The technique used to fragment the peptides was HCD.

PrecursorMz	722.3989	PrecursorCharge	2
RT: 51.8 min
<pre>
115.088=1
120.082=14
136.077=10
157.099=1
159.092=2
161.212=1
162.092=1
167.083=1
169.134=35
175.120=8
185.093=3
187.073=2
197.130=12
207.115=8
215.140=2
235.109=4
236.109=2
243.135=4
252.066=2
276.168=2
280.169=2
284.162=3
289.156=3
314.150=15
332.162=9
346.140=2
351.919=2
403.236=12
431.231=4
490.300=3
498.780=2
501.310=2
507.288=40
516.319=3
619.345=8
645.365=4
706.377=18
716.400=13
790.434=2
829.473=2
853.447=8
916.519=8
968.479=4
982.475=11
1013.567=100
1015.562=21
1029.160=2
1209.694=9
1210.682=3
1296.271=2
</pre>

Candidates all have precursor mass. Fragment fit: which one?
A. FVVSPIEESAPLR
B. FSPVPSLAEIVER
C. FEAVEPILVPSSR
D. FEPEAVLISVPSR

Selected: B, FSPVPSLAEIVER.

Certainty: 99%
Explained peaks:
- imm(F), 120.082
- int(SP-CO), 157.099
- int(SP-H2O), 167.083
- int(PV-CO), 169.134
- y1, 175.120
- int(SP), 185.093
- int(PV), 197.130
- a2, 207.115
- int(EI-CO), 215.140
- b2, 235.109
- int(EI), 243.135
- int(SPV), 284.162
- b3-H2O, 314.150
- b3, 332.162
- y3, 403.236
- b4, 431.231
- y9-NH3++, 498.780
- y9++, 507.288
- y4, 516.319
- y5, 645.365
- y6, 716.400
- y7, 829.473
- y8, 916.519
- y9, 1013.567
- y11, 1209.694